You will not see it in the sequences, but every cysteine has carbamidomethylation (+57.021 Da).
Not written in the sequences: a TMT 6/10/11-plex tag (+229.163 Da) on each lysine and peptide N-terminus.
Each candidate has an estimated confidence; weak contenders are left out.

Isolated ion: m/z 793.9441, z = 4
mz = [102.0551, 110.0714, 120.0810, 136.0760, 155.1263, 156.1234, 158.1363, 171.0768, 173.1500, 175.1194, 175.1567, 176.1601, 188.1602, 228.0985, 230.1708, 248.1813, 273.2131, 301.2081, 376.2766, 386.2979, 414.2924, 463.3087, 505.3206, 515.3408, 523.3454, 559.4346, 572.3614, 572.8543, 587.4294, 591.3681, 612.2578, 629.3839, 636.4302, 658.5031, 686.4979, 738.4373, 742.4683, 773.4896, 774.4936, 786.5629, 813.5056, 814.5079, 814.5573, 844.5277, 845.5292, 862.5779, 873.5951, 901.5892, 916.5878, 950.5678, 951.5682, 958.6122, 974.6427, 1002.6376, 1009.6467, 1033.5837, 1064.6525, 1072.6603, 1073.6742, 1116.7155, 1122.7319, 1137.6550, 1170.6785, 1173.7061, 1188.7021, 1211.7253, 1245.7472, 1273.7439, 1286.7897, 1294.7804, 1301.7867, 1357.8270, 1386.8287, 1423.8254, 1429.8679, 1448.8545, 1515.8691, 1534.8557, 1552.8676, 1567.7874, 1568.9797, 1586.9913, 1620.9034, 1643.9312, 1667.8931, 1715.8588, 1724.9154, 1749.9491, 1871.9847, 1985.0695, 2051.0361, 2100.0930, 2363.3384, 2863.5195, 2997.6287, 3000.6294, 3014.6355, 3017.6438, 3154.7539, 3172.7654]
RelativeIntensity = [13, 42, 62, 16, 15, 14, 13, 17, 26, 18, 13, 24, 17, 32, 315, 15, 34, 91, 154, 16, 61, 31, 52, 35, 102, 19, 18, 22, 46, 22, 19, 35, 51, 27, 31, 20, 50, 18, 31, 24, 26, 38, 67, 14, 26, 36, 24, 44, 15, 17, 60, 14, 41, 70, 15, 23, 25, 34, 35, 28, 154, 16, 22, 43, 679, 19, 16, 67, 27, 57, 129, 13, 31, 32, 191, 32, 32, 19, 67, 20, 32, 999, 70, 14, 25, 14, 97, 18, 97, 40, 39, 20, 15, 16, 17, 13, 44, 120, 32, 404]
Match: KVQSTADIFGDEEGDLFKEK
Estimated confidence: confident, 99%
Lower-ranked matches: nothing close
PTMs: only the fixed ones
Chemical formula: C131[13C]16H234N28[15N]4O44
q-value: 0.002
Precursor neutral mass: 3171.747 Da
Identified fragments:
  1188.7021 b7
  3172.7654 precursor
  230.1708 tag ion
  1122.7319 y5
  376.2766 y1
  1301.7867 b8
  1724.9154 y11
  1871.9847 y12
  1620.9034 b11
  1002.6376 b5
  814.5573 b3
  1552.8676 y9
  120.0810 imm F
  1294.7804 y7
  505.3206 y2
  587.4294 b1
  901.5892 b4
  974.6427 a5
  1985.0695 y13
  2051.0361 b15
  862.5779 y3
  1073.6742 b6
  1448.8545 b9
  1423.8254 y8
  686.4979 b2
  658.5031 a2
  1667.8931 y10
  873.5951 a4
  786.5629 a3
  2100.0930 y14
  1534.8557 y9-H2O
  559.4346 a1
  1749.9491 b12
  1009.6467 y4
  102.0551 imm E

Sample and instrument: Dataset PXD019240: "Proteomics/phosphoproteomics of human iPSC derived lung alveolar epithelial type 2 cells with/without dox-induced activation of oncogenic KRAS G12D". The sample under study is from Homo sapiens. Protease for the digest: trypsin. Measured on Q Exactive HF-X. Processing: isotope clusters collapsed and converted to charge 1; other peaks left as measured.